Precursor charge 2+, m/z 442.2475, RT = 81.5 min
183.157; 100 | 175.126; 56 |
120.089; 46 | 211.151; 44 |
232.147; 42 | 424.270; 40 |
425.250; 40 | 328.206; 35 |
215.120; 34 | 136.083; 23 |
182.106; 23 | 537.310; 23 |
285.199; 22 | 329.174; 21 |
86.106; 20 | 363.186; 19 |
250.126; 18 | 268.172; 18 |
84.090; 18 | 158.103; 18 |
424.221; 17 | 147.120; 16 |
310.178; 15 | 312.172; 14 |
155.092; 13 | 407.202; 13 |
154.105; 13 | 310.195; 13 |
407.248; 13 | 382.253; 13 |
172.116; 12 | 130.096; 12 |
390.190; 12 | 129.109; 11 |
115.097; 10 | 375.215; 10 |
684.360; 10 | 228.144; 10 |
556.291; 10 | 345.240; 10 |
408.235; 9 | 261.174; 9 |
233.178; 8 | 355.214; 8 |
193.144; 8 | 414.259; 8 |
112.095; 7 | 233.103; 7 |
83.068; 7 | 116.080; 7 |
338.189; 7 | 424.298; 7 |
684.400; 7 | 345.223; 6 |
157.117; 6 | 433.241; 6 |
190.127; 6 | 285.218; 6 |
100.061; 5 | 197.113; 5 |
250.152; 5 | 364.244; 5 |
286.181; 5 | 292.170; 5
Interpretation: QAFLNYK, probability 0.90
Mods: none; Molecular formula: C42H62N10O11; Error: +23.2 ppm; Bond coverage: 4 of 6; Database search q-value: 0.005; Precursor neutral mass: 882.480 Da; Order taken from the database: Q1-A2, Y6-K7
Assignments: 310.178 is y2 | 424.221 is y3 | 537.310 is y4 | 684.360 is y5 | 556.291 is b5-H2O

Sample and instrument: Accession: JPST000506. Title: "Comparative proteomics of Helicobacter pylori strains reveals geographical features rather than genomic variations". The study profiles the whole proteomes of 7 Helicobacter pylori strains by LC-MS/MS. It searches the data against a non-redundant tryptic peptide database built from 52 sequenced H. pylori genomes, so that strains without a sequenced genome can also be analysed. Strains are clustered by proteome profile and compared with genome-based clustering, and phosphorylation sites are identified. Recorded for this sample: organism: Helicobacter pylori. Proteins were digested with trypsin.